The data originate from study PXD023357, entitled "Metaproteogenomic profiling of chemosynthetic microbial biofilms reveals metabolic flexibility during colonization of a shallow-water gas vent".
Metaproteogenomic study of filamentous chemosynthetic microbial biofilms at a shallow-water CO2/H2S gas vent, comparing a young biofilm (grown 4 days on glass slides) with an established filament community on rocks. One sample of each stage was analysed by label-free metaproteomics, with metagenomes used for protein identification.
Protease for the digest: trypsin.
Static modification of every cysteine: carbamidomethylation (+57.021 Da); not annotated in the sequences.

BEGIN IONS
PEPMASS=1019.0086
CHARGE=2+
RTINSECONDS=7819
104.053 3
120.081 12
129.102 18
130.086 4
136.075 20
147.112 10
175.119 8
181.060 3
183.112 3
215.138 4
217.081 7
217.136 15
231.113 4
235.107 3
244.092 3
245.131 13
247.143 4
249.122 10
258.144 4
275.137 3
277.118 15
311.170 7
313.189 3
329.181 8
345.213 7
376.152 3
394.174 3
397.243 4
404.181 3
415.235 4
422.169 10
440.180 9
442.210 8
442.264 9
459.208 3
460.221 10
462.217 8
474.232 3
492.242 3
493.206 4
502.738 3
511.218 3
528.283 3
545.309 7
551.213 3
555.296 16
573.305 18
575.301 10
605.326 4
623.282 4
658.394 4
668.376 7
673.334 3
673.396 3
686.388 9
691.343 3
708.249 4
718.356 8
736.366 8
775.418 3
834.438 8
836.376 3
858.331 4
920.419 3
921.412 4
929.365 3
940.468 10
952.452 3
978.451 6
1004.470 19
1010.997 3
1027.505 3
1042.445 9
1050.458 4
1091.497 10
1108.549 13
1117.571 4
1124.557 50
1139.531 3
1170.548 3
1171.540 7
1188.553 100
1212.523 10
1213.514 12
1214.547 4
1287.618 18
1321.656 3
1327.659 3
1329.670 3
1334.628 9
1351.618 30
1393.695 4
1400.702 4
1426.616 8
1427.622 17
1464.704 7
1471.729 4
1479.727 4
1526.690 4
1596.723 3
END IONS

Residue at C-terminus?
Lysine (K)

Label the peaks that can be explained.
y1 (147.112) | y5 (575.301) | y7 (836.376) | y9 (1004.470) | y9^2+ (502.738) | y10 (1091.497) | y11 (1188.553) | y12 (1351.618) | y13 (1464.704) | b2 (245.131) | b4 (415.235) | b6 (573.305) | b7 (686.388) | y1-H2O (129.102) | y1-NH3 (130.086) | y9-CH4SO (940.468) | y10-CH4SO (1027.505) | y11-CH4SO (1124.557) | y11-H2O (1170.548) | y12-CH4SO (1287.618) | y13-CH4SO (1400.702) | y14-CH4SO (1471.729) | b6-H2O (555.296) | b7-H2O (668.376) | a2 (217.136) | a6 (545.309) | a7 (658.394) | int IGS (258.144) | int IGSA (329.181) | M immonium (104.053) | Y immonium (136.075)

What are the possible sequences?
{"MLIGSALYPSPANM[Oxidation]EDAIK": "firm"}

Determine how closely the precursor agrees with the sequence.
By calculation the m/z is 1019.0052, which means an error of +3.3 ppm.

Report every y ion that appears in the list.
y1, y5, y7, y9, y10, y11, y12 and y13.